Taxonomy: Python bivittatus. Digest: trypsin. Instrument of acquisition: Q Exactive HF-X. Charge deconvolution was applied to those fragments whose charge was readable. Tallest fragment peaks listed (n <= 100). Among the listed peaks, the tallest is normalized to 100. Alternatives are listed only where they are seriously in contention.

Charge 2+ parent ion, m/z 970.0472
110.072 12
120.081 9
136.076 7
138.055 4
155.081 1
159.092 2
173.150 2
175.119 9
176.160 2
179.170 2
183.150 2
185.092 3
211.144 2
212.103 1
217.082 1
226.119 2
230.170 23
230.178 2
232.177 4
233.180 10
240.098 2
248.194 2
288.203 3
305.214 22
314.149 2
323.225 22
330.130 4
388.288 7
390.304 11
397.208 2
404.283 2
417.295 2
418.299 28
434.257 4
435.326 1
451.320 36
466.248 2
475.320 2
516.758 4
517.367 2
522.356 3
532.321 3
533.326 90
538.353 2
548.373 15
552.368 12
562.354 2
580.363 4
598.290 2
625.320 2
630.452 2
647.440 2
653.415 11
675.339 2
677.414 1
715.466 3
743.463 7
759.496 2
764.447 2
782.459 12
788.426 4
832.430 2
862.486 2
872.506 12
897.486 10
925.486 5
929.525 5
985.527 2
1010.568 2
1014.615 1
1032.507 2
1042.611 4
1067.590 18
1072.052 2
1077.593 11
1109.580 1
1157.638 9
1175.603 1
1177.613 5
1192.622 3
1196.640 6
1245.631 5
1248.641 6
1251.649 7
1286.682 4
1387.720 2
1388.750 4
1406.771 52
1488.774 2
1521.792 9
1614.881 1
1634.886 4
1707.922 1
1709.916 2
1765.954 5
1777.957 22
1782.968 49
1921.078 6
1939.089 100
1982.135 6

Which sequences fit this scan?
(+304.21)-LDPLEGLDETTK(+304.21)
Assignment confidence: 99%

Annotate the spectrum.
1939.089 = parent; 533.326 = b2; 1406.771 = y10; 451.320 = y1; 418.299 = b1; 305.214 = cleaved tag; 1067.590 = y7; 552.368 = y2; 782.459 = y4; 872.506 = b5; 390.304 = a1; 653.415 = y3; 897.486 = y5; 1521.792 = y11; 1157.638 = b8; 743.463 = b4; 1196.640 = y8; 929.525 = b6; 1042.611 = b7; 1388.750 = y10-H2O; 1286.682 = b9; 715.466 = a4; 625.320 = internal PLEGLD; 211.144 = internal PL; 764.447 = y4-H2O; 1010.568 = y6; 1387.720 = b10; 1488.774 = b11; 397.208 = internal PLEG; 183.150 = internal PL-CO; 1014.615 = a7

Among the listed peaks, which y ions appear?
y1, y2, y3, y4, y5, y6, y7, y8, y10 and y11.

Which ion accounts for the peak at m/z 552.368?
At m/z 552.368 the ion is y2, which denotes the last 2 residues (TK), charge 1+.